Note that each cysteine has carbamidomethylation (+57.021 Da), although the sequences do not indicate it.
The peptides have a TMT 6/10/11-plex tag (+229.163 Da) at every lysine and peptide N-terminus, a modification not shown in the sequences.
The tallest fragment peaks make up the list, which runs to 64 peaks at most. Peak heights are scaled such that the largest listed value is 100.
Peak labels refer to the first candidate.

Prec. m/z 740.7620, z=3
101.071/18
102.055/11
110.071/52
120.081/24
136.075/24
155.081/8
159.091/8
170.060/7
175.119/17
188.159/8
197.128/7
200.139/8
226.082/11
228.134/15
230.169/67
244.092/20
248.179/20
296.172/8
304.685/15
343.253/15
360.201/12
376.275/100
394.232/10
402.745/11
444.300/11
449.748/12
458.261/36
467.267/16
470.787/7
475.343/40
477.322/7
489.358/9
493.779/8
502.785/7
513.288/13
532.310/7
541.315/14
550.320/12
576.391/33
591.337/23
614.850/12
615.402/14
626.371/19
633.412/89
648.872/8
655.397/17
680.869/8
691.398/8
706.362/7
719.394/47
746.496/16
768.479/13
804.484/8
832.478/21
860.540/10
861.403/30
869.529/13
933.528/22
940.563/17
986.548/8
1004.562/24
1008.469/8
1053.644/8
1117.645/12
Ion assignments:
376.28	y1 +K
475.34	y2 +V
576.39	y3 +T
633.41	y4 +G
746.50	y5 +L
860.54	y6 +N
343.25	b1 +L
444.30	b2 +T
591.34	b3 +M[+15.9949]
719.39	b4 +Q
832.48	b5 +I
933.53	b6 +T
1004.56	b7 +A
1117.65	b8 +L
615.40	y4-H2O
655.40	b4-CH4SO
768.48	b5-CH4SO
869.53	b6-CH4SO
940.56	b7-CH4SO
986.55	b7-H2O
1053.64	b8-CH4SO
691.40	a4
804.48	a5
200.14	int(LN-CO)
226.08	int(NE-H2O)
228.13	int(LN)
244.09	int(NE)
101.07	immonium Q
102.06	immonium E
230.17	intact tag
Shortlist: {"LTM[+15.9949]QITALNENLGTVK": "near certain"}
Modified residues: oxidation on M3 | Calculated mass: 2219.2601 Da | Precursor error: +1.8 ppm | Share of listed intensity explained: 60% | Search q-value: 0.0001 | Source protein: Early endosome antigen 1 (EEA1, Q15075) | Protein's organism: Homo sapiens | Residues whose order the peaks leave open: N9-E10

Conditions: The sample was obtained from Homo sapiens. Sample conditions: strain: A549; material: cells; time: 3 days after transfection; medium: DMEM with 10% fetal calf serum; mixed conditions: siControl and siKMT9alpha knock-down, 4 replicates each. Proteins were proteolysed with trypsin. Run on Q Exactive, fragmented with HCD.